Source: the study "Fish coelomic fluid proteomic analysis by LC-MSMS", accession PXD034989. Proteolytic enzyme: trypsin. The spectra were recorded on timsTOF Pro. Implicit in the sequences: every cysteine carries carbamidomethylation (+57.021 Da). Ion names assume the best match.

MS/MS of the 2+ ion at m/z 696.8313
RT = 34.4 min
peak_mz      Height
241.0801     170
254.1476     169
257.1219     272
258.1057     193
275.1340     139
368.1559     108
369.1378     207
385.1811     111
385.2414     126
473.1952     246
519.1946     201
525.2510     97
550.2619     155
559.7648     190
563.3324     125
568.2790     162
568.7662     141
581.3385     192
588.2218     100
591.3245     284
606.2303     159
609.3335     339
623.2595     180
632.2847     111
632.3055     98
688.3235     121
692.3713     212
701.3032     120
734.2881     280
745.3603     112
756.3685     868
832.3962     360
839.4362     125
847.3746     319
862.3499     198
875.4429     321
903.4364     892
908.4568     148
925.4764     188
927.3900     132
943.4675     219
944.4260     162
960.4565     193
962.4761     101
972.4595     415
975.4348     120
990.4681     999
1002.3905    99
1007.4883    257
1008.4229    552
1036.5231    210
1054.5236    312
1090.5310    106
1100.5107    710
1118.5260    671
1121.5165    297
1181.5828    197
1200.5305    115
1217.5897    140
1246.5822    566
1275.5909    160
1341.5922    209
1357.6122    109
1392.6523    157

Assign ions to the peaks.
275.1340: y2+ +QQ | 1008.4229: y8+ | 385.2414: b4+ | 609.3335: b6+ +SH | 756.3685: b7+ +M[+15.9949] | 903.4364: b8+ +F | 990.4681: b9+ +S | 1118.5260: b10+ +Q | 559.7648: b10++ | 1246.5822: b11+ +Q | 257.1219: y2-H2O+ | 258.1057: y2-NH3+ | 385.1811: y3-H2O+ | 473.1952: y4-NH3+ | 254.1476: b3-H2O+ | 591.3245: b6-H2O+ | 692.3713: b7-CH4SO+ | 839.4362: b8-CH4SO+ | 972.4595: b9-H2O+ | 1054.5236: b10-CH4SO+ | 1100.5107: b10-H2O+ | 581.3385: a6+ | 875.4429: a8+ | 962.4761: a9+ | 1090.5310: a10+ | 688.3235: precursor-NH3++ | 1392.6523: precursor+

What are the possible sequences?
ASLISHM[+15.9949]FSQQQ, probability 99%

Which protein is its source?
Haptoglobin (hp, A0A6P6PV37, Carassius auratus), residues 302 to 313; it is shared, with other genes numbering 3.

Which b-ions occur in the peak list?
b4, b6, b7, b8, b9, b10 and b11.

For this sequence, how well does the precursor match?
theoretical_mz=696.8325; error=-1.7 ppm.

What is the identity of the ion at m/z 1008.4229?
At m/z 1008.4229: y8+, corresponding to the last 8 residues (SHMFSQQQ), charge 1+.